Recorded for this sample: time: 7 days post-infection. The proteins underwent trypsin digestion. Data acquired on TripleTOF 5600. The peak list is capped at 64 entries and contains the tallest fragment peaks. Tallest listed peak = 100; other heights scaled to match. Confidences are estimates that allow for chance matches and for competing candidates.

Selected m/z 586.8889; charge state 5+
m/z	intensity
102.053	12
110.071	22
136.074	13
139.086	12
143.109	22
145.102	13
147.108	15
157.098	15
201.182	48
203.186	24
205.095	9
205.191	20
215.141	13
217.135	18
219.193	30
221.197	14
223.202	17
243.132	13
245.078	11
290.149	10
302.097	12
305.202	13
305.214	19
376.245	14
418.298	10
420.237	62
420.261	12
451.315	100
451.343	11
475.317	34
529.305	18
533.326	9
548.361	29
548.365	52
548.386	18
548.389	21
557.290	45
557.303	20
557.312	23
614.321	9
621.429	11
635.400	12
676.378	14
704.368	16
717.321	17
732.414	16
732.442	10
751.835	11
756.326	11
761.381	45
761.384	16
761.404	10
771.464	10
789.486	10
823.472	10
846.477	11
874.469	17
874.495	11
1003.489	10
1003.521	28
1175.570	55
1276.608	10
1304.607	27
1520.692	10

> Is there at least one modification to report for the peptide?
Yes: an iTRAQ 8-plex tag on the N-terminus and an iTRAQ 8-plex tag on K21.

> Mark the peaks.
451.315 → y1+ +K[iTRAQ8plex]
548.365 → y2+ +P
635.400 → y3+ +S
420.237 → b1+ +[iTRAQ8plex]-D
557.303 → b2+ +H
704.368 → b3+ +F
761.384 → b4+ +G
874.469 → b5+ +L
1003.521 → b6+ +E
1175.570 → b8+ +GD
1304.607 → b9+ +E
717.321 → b10++ +E
1520.692 → b11+ +S
751.835 → b11-H2O++
529.305 → a2+
676.378 → a3+
846.477 → a5+
1276.608 → a9+
302.097 → EGD internal
102.053 → imm. E
110.071 → imm. H

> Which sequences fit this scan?
[iTRAQ8plex]-DHFGLEGDEESTMLEDSVSPK[iTRAQ8plex]
Match confidence: 0.99

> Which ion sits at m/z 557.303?
Assignment for m/z 557.303: b2+, i.e. the first 2 residues (DH), charge 1+.